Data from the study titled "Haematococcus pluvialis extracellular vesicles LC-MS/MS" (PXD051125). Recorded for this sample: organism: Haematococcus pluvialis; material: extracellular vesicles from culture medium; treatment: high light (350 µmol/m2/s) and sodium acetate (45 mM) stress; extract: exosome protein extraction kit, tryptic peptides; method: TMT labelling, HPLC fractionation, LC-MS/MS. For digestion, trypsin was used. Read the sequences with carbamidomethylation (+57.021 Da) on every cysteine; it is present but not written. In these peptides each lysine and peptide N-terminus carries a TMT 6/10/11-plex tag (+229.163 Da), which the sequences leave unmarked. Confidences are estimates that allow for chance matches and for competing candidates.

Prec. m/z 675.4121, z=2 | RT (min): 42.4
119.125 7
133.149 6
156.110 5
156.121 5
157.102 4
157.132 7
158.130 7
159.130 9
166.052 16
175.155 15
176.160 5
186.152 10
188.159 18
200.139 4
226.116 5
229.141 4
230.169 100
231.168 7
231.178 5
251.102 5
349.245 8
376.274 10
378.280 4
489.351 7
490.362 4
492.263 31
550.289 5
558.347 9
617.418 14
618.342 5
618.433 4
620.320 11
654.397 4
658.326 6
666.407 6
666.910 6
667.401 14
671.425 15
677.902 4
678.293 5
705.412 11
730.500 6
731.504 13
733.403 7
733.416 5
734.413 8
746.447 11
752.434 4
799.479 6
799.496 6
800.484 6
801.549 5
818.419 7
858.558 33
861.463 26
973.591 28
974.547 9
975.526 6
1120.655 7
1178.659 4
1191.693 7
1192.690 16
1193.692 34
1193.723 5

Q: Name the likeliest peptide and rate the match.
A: FDGALQLK
Confidence in the match: 99%
Next best: nothing close

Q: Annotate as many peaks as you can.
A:
376.274 y1
617.418 y3
730.500 y4
858.558 y6
973.591 y7
492.263 b2
620.320 b4
733.403 b5
861.463 b6
974.547 b7
349.245 a1
705.412 a5
666.407 parent-H2O++
230.169 whole tag
666.910 parent-H2O++ iso1

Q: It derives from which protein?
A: RPA_C domain-containing protein (HaLaN_16100, A0A699ZT91, Haematococcus lacustris), residues 192 to 199; number of other genes with the same peptide: 1.

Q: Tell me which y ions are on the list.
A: y1, y3, y4, y6 and y7.

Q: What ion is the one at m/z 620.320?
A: The m/z 620.320 peak is b4, meaning the first 4 residues (FDGA), charge 1+.

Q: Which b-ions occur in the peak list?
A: b2, b4, b5, b6 and b7.